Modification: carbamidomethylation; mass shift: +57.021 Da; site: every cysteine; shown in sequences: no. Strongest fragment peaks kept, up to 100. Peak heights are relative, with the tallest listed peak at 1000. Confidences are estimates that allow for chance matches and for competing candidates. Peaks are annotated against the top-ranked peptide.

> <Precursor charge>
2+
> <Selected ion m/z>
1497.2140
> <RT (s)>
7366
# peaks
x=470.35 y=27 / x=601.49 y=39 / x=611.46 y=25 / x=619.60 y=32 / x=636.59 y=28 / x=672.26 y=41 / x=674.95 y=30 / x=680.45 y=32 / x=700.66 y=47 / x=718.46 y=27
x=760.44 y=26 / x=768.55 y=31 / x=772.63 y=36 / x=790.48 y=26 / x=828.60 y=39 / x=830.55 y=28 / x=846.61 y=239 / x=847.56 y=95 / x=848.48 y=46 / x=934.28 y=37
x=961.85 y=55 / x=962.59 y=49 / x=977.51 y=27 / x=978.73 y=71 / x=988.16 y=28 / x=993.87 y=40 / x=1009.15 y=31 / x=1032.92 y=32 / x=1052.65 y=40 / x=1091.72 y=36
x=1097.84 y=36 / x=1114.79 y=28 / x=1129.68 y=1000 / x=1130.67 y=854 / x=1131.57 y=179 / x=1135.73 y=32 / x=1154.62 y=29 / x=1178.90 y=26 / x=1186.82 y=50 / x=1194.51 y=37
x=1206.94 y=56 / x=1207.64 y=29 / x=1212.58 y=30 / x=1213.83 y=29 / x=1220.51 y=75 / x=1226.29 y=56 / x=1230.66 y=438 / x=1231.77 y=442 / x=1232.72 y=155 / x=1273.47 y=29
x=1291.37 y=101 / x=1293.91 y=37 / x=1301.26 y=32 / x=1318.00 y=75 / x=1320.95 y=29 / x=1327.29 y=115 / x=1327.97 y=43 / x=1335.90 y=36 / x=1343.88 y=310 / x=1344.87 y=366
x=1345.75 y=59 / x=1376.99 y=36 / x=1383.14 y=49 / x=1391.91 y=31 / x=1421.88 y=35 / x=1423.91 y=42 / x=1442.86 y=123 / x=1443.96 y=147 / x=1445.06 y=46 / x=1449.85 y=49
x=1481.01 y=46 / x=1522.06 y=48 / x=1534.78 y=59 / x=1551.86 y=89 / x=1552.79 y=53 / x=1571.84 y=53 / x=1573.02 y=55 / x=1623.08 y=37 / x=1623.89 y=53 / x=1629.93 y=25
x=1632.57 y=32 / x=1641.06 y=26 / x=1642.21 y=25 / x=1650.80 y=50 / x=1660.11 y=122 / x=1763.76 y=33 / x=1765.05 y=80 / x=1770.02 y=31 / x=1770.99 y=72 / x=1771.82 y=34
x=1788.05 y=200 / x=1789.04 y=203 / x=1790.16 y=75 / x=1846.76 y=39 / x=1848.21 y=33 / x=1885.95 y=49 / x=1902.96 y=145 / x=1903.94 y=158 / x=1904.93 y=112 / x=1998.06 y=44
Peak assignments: 601.49 b6 | 828.60 y6-H2O | 846.61 y6 | 847.56 y6 13C | 978.73 b9 | 1091.72 b10 | 1129.68 y9 | 1130.67 y9 13C | 1230.66 y10 | 1291.37 y22 2+ | 1335.90 b12 | 1343.88 y11 | 1344.87 b24-H2O 2+ | 1442.86 y12 | 1551.86 b14 | 1552.79 b14 13C | 1571.84 y13 | 1573.02 y13 13C | 1641.06 y14-H2O | 1642.21 y14-H2O 13C | 1650.80 b15 | 1770.02 y15-H2O | 1770.99 y15-NH3 | 1771.82 y15-NH3 13C | 1788.05 y15 | 1789.04 y15 13C | 1885.95 y16-NH3 | 1902.96 y16 | 1903.94 y16 13C | 1998.06 y17-H2O
ID: VLEAMGVDYIDESEVLTPADEEYHLR
Posterior probability: 99%
Modified residues: none | Chemical formula: C131H201N31O47S | Monoisotopic mass: 2992.4012 Da | Error: +4.1 ppm | Cleavages seen: 12 of 25 | Source protein: Pyridoxal 5'-phosphate synthase subunit PdxS (pdxS, A6QEH1) | Location: 93-118 | Species: Staphylococcus aureus | Order not fixed by the main ion series: V1-A4, M5-G6, V7-Y9, P18-D20, E21-R26

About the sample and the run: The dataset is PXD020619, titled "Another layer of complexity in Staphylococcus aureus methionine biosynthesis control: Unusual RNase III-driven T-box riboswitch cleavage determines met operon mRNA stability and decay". Species of origin: Staphylococcus aureus subsp. aureus str. Newman. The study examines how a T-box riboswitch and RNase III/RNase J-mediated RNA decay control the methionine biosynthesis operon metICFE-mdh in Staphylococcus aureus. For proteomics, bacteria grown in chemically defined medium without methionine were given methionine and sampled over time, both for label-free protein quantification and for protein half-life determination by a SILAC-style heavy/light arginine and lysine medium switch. Proteolysis was carried out with trypsin. Ion dissociation was performed by CID. Fragments were measured at unit resolution, so match them within 0.5 m/z.